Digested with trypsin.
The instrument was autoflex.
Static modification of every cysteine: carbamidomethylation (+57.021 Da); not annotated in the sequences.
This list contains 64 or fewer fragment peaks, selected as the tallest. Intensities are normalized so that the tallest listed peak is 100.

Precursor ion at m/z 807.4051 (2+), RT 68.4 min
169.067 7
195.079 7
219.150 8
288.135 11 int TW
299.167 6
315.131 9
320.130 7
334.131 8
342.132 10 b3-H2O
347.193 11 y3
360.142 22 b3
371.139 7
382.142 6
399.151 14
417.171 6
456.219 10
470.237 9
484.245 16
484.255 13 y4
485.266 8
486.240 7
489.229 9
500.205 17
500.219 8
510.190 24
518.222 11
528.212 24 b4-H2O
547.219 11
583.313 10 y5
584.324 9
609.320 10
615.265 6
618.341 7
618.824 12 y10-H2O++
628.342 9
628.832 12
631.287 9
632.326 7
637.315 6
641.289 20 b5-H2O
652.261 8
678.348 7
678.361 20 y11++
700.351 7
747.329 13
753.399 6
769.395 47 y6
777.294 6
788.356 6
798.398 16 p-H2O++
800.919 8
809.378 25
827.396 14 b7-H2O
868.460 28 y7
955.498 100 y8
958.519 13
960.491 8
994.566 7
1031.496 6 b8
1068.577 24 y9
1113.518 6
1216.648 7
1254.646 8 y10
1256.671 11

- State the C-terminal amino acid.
  K = lysine.

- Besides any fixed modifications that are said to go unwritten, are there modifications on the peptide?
  No, nothing to report.

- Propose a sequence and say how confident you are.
  EETWLSVWVHEAK (near certain)

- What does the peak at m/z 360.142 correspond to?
  For m/z 360.142, the assignment is b3: the first 3 residues (EET), charge 1+.

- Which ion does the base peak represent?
  The peak at m/z 955.498 comes from y8, that is, the last 8 residues (SVWVHEAK), charge 1+.